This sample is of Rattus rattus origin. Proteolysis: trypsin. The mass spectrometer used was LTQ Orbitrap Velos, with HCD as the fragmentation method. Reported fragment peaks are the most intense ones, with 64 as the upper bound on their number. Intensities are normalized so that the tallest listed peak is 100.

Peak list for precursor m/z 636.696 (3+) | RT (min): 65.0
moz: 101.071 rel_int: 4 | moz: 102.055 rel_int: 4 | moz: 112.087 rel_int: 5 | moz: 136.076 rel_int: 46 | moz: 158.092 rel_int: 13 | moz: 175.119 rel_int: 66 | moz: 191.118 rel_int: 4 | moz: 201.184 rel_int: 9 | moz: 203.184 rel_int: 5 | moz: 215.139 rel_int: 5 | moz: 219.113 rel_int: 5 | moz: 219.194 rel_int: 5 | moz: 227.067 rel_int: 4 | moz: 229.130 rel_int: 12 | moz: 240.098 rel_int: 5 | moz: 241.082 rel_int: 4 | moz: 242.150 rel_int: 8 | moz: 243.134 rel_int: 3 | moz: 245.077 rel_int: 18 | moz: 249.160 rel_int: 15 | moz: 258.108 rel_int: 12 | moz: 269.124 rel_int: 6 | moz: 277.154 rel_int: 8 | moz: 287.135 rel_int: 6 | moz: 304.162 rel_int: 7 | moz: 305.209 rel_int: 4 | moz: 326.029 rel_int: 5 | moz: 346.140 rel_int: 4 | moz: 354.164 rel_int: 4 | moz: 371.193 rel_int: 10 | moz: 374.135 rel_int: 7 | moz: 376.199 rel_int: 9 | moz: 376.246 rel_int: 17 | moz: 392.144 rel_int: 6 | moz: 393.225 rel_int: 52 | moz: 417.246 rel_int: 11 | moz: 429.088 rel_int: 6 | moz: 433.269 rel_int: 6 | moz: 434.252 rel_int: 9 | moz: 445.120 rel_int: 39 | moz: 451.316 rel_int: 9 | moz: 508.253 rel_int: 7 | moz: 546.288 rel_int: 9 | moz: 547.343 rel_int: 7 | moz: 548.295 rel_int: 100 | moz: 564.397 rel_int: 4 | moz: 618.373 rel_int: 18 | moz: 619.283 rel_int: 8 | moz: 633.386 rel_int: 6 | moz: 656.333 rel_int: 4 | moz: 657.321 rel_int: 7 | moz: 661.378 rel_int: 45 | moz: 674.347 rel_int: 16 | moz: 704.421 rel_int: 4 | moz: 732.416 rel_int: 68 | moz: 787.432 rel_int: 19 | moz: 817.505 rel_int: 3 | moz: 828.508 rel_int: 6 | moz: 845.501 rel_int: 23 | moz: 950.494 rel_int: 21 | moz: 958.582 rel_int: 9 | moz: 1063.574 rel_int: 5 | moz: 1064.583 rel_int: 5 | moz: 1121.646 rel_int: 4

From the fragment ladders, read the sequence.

For precursor m/z 636.696 and charge 3+: neutral mass 1907.066 Da.

The y series is read from the C-terminus and starts from water plus a proton (19.018):
y1 175.119: +156.101 = R
y2 304.162: +129.043 = E
y3 417.246: +113.084 = L/I
y4 546.288: +129.042 = E
y5 674.347: +128.059 = Q
y6 787.432: +113.085 = L/I
y7 950.494: +163.062 = Y
y8 1063.574: +113.080 = L/I
From the last y ion up to MH+: 844.50 = an unread stretch

With a proton (1.007) as the starting point, the b ladder from the N-terminus reads:
b1 376.246: +375.239 = A with the terminal +304.21
b2 433.269: +57.023 = G
b3 548.295: +115.026 = D
b4 661.378: +113.083 = L/I
b5 732.416: +71.038 = A
b6 845.501: +113.085 = L/I
b7 958.582: +113.081 = L/I
b8 1121.646: +163.064 = Y

(+304.21)-AGDIALLYLQEIER, calculated mass 1907.067 Da, is the peptide that was matched. Telling L from I takes more than these masses.

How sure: very strong
Ion assignments: immonium Q (101.07), immonium E (102.06), immonium R-NH3 (112.09), immonium Y (136.08), y1-NH3 (158.09), y1 (175.12), int. EI-CO (215.14), int. QE-H2O (240.10), int. LQ (242.15), int. EI (243.13), int. LY-CO (249.16), int. QE (258.11), int. LY (277.15), y2-NH3 (287.14), y2 (304.16), whole tag (305.21), int. LQE (371.19), b1 (376.25), y3 (417.25), b2 (433.27), y4 (546.29), b3 (548.30), a4 (633.39), y5-H2O (656.33), y5-NH3 (657.32), b4 (661.38), y5 (674.35), a5 (704.42), b5 (732.42), y6 (787.43), a6 (817.51), b6 (845.50), y7 (950.49), b7 (958.58), y8 (1063.57), y8 M+1 (1064.58), b8 (1121.65)